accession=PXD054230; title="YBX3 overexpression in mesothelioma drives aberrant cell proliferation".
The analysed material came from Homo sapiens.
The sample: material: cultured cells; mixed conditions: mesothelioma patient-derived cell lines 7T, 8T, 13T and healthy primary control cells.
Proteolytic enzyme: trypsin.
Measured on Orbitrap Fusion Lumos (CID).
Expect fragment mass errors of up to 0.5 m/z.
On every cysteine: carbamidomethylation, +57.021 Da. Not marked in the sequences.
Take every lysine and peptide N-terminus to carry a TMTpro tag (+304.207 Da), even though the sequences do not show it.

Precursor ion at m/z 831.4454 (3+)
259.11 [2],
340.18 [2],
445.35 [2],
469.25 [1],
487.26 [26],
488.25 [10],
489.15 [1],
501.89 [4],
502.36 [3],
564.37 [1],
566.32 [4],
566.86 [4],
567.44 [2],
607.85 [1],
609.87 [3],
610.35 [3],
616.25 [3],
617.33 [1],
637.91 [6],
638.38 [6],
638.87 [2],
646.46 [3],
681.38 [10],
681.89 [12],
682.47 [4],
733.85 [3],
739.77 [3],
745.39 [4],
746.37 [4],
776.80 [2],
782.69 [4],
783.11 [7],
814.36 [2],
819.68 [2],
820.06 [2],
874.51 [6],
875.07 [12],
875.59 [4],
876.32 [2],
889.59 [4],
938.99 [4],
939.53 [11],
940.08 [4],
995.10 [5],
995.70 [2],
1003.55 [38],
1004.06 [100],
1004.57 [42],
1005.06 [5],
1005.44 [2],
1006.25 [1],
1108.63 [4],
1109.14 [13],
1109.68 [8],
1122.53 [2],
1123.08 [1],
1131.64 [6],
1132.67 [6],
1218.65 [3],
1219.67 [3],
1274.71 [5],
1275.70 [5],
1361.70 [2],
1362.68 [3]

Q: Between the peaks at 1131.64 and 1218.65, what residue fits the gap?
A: For a gap of 87.01, the match is serine (S), with residue mass 87.03.

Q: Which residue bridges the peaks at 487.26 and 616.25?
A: Between the peaks lies a gap of 128.99, matching glutamate (E), for which the residue mass is 129.04.

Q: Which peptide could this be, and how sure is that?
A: DLLNELESPKEEPIEE - 0.99

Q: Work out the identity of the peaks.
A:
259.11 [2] y_2-H2O,
340.18 [2] unassigned,
445.35 [2] unassigned,
469.25 [1] unassigned,
487.26 [26] y_4,
488.25 [10] y_4 isotope,
489.15 [1] unassigned,
501.89 [4] unassigned,
502.36 [3] unassigned,
564.37 [1] unassigned,
566.32 [4] unassigned,
566.86 [4] unassigned,
567.44 [2] unassigned,
607.85 [1] unassigned,
609.87 [3] b_8++,
610.35 [3] unassigned,
616.25 [3] y_5,
617.33 [1] y_5 isotope,
637.91 [6] y_8++,
638.38 [6] unassigned,
638.87 [2] unassigned,
646.46 [3] b_3,
681.38 [10] y_9++,
681.89 [12] unassigned,
682.47 [4] unassigned,
733.85 [3] unassigned,
739.77 [3] unassigned,
745.39 [4] y_6,
746.37 [4] unassigned,
776.80 [2] unassigned,
782.69 [4] unassigned,
783.11 [7] unassigned,
814.36 [2] unassigned,
819.68 [2] unassigned,
820.06 [2] unassigned,
874.51 [6] b_10++,
875.07 [12] unassigned,
875.59 [4] unassigned,
876.32 [2] unassigned,
889.59 [4] b_5,
938.99 [4] unassigned,
939.53 [11] b_11++,
940.08 [4] unassigned,
995.10 [5] unassigned,
995.70 [2] unassigned,
1003.55 [38] b_12++,
1004.06 [100] unassigned,
1004.57 [42] unassigned,
1005.06 [5] unassigned,
1005.44 [2] unassigned,
1006.25 [1] unassigned,
1108.63 [4] b_14++,
1109.14 [13] unassigned,
1109.68 [8] unassigned,
1122.53 [2] unassigned,
1123.08 [1] unassigned,
1131.64 [6] b_7,
1132.67 [6] unassigned,
1218.65 [3] b_8,
1219.67 [3] unassigned,
1274.71 [5] y_8,
1275.70 [5] unassigned,
1361.70 [2] y_9,
1362.68 [3] unassigned

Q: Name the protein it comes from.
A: WD repeat-containing protein 11 (WDR11, Q9BZH6), residues 1209 to 1224.

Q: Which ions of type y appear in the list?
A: y4, y5, y6, y8 and y9.